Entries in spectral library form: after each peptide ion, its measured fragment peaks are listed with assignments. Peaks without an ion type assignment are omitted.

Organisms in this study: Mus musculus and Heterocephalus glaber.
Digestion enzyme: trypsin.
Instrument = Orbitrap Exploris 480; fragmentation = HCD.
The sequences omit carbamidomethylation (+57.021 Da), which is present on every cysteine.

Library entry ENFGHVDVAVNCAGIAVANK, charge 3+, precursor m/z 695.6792
110.071	19	imm(H)
129.102	64	y1-H2O
133.043	17	imm(C(cam))
143.118	12	int(VA-CO)
147.113	14	y1
171.114	10	int(VA)
242.151	17	int(AGI)
261.155	24	y2
275.081	12	int(NC)
332.193	41	y3
431.261	25	y4
502.299	60	y5
585.247	14	b5
615.379	14	y6
672.406	81	y7
684.307	20	b6
743.443	52	y8
781.327	21	b7-H2O
799.333	29	b7
880.394	22	b8-H2O
898.407	45	b8
903.476	29	y9
951.440	30	b9-H2O
952.421	19	b9-NH3
969.442	100	b9
1000.498	9	y10-NH3
1017.513	29	y10
1068.506	38	b10
1182.558	15	b11
Conf.: very strong

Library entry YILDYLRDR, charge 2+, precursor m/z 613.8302
112.087	6	imm(R-NH3)
136.076	60	imm(Y)
175.119	45	y1
249.160	93	a2
277.155	34	b2
290.146	9	y2
361.701	100	y5(2+)
419.215	11	y6(2+)
429.221	5	y3-NH3
475.756	25	y7(2+)
532.299	22	y8(2+)
542.308	7	y4-NH3
548.282	7	int(DYLR)
604.826	17	parent-H2O(2+)
704.388	5	y5-H2O
705.372	18	y5-NH3
722.394	9	y5
819.412	5	y6-H2O
820.391	30	y6-NH3
837.419	12	y6
932.495	10	y7-H2O
933.482	67	y7-NH3
950.506	22	y7
1046.564	11	y8-NH3
1052.543	30	b8
Conf.: very strong

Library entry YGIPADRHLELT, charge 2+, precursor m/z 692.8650
110.072	10	imm(H)
120.066	5	y1
136.076	9	imm(Y)
221.092	24	b2
233.150	7	y2
243.133	6	int(LE)
251.151	5	int(HL)
334.175	4	b3
455.732	5	b8(2+)
512.277	7	b9(2+)
526.281	38	y9(2+)
576.794	15	b10(2+)
577.293	16	b10(2+) iso1
690.373	8	int(PADRHL)
768.440	5	y6
910.443	5	b8
954.504	13	y8
1051.555	100	y9
1152.572	7	b10
Conf.: very strong

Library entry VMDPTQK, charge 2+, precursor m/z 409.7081
203.121	34	a2
473.275	100	y4
588.305	28	y5
719.342	28	y6
Conf.: very strong

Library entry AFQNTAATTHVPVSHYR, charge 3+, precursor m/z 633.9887
110.072	9	imm(H)
120.081	32	imm(F)
175.119	15	y1
191.118	25	a2
219.114	6	b2
562.276	8	y4
669.854	8	b13(2+)
720.374	10	y13(2+)
741.372	6	y6-NH3
758.394	100	y6
768.886	6	y14-NH3(2+)
777.395	15	y14(2+)
832.916	13	y15-NH3(2+)
857.475	18	y7
994.519	16	y8
1196.615	9	y10
Conf.: very strong